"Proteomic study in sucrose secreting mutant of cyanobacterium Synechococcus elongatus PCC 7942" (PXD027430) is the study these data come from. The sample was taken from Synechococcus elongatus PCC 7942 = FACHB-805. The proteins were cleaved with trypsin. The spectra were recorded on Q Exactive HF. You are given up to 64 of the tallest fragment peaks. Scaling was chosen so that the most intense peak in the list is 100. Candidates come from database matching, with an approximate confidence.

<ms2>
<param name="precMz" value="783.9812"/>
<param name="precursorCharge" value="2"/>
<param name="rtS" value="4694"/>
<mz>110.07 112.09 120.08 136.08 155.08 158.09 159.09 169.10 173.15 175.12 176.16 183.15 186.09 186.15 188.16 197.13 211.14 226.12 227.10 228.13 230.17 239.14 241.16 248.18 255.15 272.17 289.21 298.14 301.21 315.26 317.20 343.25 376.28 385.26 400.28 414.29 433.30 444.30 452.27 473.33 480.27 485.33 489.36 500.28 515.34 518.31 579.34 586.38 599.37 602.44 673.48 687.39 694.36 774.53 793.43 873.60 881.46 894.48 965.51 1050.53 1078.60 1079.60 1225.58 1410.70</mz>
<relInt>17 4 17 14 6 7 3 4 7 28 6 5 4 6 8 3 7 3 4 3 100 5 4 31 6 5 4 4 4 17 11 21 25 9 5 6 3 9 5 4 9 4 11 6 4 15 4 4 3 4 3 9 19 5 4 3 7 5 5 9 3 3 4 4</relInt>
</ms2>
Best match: [TMT6plex]-SYVDVTALLK[TMT6plex], 99%
Formula: C67[13C]8H125N13[15N]2O20 | Theoretical neutral mass: 1565.9434 Da | Explained intensity: 41% | Backbone bonds with an ion: 9 of 9 | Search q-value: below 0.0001 | Protein: Extracellular solute-binding protein, family 3 (Synpcc7942_0076, Q31S61) | Species: Synechococcus elongatus | Observed mass: 1565.948 Da
Ions assigned: imm. Y 136.08 | intact tag 230.17 | a1 289.21 | b1 317.20 | y1 376.28 | a2 452.27 | b2 480.27 | y2 489.36 | b3 579.34 | y3 602.44 | y4 673.48 | b4 694.36 | y5 774.53 | b5 793.43 | y6 873.60 | b6 894.48 | b7 965.51 | b8 1078.60 | b8 iso1 1079.60
Another precursor seems to contribute: [TMT6plex]-ITGADFTDVLMR (2+), giving y1 175.12 | b2 444.30 | y4 518.31 | b5 687.39 | y7 881.46 | b8 1050.53